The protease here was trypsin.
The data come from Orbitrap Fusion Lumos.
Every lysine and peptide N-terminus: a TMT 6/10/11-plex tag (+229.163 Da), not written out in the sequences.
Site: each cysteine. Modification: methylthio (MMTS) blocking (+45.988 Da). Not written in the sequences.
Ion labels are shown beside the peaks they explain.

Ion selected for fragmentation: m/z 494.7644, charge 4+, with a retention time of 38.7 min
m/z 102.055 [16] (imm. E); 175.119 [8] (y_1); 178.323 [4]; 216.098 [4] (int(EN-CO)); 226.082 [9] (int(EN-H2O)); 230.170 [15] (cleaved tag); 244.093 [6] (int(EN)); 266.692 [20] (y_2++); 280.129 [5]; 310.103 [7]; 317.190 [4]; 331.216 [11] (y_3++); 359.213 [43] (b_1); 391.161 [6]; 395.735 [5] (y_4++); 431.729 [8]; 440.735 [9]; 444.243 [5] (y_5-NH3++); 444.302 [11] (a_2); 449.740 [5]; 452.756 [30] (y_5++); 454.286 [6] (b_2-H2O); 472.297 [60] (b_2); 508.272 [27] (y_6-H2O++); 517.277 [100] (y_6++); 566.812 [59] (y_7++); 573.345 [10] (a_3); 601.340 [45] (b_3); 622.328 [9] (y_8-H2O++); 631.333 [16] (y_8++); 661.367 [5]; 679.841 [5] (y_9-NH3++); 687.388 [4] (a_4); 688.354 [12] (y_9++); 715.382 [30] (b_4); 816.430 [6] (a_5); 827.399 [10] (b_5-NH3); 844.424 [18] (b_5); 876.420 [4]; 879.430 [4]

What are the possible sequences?
ELENEVENEQ(+0.98)KR
Assignment confidence: 98%
Close rivals: n/a

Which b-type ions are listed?
b1, b2, b3, b4 and b5.

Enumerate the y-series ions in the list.
y1, y2, y3, y4, y5, y6, y7, y8 and y9.

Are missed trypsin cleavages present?
Total missed: 1 (after K11).